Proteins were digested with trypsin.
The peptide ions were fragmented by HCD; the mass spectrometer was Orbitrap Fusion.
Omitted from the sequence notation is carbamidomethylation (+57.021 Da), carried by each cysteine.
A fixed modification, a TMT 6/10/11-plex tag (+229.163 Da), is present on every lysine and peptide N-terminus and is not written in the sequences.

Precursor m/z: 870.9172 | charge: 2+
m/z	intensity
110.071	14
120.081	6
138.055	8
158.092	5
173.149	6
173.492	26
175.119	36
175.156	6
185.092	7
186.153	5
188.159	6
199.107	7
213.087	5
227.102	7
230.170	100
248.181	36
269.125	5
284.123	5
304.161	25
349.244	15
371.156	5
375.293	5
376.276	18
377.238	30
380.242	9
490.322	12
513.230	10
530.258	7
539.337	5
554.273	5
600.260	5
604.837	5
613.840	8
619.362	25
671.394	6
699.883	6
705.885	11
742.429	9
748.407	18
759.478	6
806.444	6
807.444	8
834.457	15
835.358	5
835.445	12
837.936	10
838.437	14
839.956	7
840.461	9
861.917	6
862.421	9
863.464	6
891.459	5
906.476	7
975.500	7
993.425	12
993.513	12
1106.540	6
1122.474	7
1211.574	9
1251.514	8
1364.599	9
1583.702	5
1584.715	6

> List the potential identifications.
FLEESASMSPEER
Match probability: 0.99

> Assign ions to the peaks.
- imm. F, 120.081
- y(1)-NH3, 158.092
- y(1), 175.119
- internal SP, 185.092
- internal PE-CO, 199.107
- internal PE, 227.102
- tag ion, 230.170
- y(2), 304.161
- a(1), 349.244
- b(1), 377.238
- b(2), 490.322
- y(4)-NH3, 513.230
- y(4), 530.258
- y(5)-NH3, 600.260
- b(3), 619.362
- b(4), 748.407
- a(5), 807.444
- y(7), 835.358
- b(5), 835.445
- p-H2O++, 861.917
- p-H2O++ isotope, 862.421
- b(6), 906.476
- b(7)-H2O, 975.500
- y(9), 993.425
- b(7), 993.513
- b(8)-H2O, 1106.540
- y(10), 1122.474
- b(9), 1211.574
- y(11), 1251.514
- y(12), 1364.599

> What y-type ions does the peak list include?
y1, y2, y4, y7, y9, y10, y11 and y12.

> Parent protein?
ubiquitinyl hydrolase 1 (A0A8D0MX29), residues 160 to 172; the same sequence is also encoded elsewhere (other genes: 8).

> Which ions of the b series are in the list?
b1, b2, b3, b4, b5, b6, b7 and b9.